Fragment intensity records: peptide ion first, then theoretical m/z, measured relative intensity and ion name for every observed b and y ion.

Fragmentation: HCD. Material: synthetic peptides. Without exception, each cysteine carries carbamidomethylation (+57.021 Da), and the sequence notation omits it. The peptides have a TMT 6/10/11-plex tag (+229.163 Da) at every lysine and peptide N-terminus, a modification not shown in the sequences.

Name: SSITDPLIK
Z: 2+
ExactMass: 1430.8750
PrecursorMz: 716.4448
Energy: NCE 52
mass: [404.234, 317.202, 376.276, 733.393, 517.318, 699.497, 618.366, 602.444, 830.446]
int: [100.0, 93.0, 45.0, 28.0, 23.0, 9.0, 8.0, 4.0, 2.0]
ann: ["b2", "b1", "y1", "b5", "b3", "y4", "b4", "y3", "b6"]

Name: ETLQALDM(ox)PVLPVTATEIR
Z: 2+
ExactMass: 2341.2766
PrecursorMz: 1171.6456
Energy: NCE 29
mass: [1000.551, 886.499, 1195.704, 701.403, 772.440, 885.524, 1342.740, 573.345, 1147.587, 288.203, 999.583, 1343.708, 1456.792, 1457.767, 359.213, 460.260, 175.119, 690.378, 1570.851, 1641.888, 589.330]
int: [100.0, 65.0, 55.0, 45.0, 40.0, 35.0, 35.0, 25.0, 25.0, 20.0, 20.0, 20.0, 20.0, 20.0, 15.0, 15.0, 10.0, 10.0, 10.0, 10.0, 5.0]
ann: ["b7", "y8", "y11", "b4", "b5", "b6", "y12", "b3", "b8", "y2", "y9", "b10", "b11", "y13", "b1", "b2", "y1", "y6", "y14", "y15", "y5"]

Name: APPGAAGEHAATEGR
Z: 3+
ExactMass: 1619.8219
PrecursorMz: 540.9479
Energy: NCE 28
mass: [604.305, 880.473, 371.186, 509.269, 533.268, 660.818, 623.371, 232.140, 741.364, 544.788, 301.207, 552.334, 751.430, 927.428, 462.231, 464.218, 694.409, 695.352, 499.736, 612.292, 175.119, 435.707, 870.406, 630.830, 998.465, 361.183, 398.260, 723.862, 1223.576, 1126.524, 563.765]
int: [100.0, 81.0, 78.0, 73.0, 70.0, 61.0, 44.0, 41.0, 41.0, 40.0, 33.0, 26.0, 22.0, 20.0, 19.0, 19.0, 19.0, 18.0, 16.0, 11.0, 9.0, 8.0, 7.0, 6.0, 6.0, 5.0, 5.0, 4.0, 4.0, 3.0, 2.0]
ann: ["y6", "b8", "y7^2+", "b9^2+", "y5", "y14^2+", "b5", "y2", "y7", "b10^2+", "b1", "b4", "b7", "y9", "y4", "y9^2+", "b6", "b13^2+", "y10^2+", "y13^2+", "y1", "y8^2+", "y8", "b12^2+", "y10", "y3", "b2", "b14^2+", "y13", "y12", "y12^2+"]

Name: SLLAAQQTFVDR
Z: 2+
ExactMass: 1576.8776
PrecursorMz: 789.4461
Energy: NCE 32
mass: [175.119, 543.370, 430.286, 614.407, 1035.522, 317.202, 685.445, 1148.606, 964.485, 1403.773, 813.503, 1261.690, 893.448, 941.562, 1042.609, 765.389, 637.330, 290.146, 536.283, 1189.678, 389.214, 1288.746]
int: [100.0, 57.0, 52.0, 48.0, 48.0, 39.0, 33.0, 33.0, 32.0, 30.0, 28.0, 20.0, 15.0, 15.0, 12.0, 9.0, 8.0, 7.0, 7.0, 7.0, 5.0, 5.0]
ann: ["y1", "b3", "b2", "b4", "y9", "b1", "b5", "y10", "y8", "b11", "b6", "y11", "y7", "b7", "b8", "y6", "y5", "y2", "y4", "b9", "y3", "b10"]

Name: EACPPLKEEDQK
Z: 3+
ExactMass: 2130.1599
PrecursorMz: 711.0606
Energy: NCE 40
mass: [590.281, 504.334, 359.213, 771.451, 430.250, 814.424, 376.276, 877.446, 722.924, 748.404, 619.361, 692.389, 878.453, 897.470, 627.868, 687.333, 851.466, 886.984, 617.856, 1383.771, 756.910, 1234.704, 1444.841, 1541.894, 674.398, 784.386, 1347.788]
int: [100.0, 80.0, 74.0, 66.0, 59.0, 35.0, 30.0, 26.0, 21.0, 21.0, 18.0, 15.0, 14.0, 13.0, 10.0, 10.0, 10.0, 10.0, 9.0, 9.0, 7.0, 7.0, 7.0, 6.0, 3.0, 3.0, 2.0]
ann: ["b3", "y2", "b1", "y9^2+", "b2", "b10^2+", "y1", "y5", "y8^2+", "y4", "y3", "b8^2+", "b11^2+", "b6", "b7^2+", "b4", "y10^2+", "y11^2+", "y6^2+", "b8", "b9^2+", "y6", "y8", "y9", "y7^2+", "b5", "y7"]

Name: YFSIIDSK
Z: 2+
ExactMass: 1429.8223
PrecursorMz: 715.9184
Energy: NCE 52
mass: [393.234, 540.302, 463.308, 627.334, 376.276, 578.335, 691.419, 740.418]
int: [100.0, 40.0, 39.0, 35.0, 15.0, 7.0, 3.0, 3.0]
ann: ["b1", "b2", "y2", "b3", "y1", "y3", "y4", "b4"]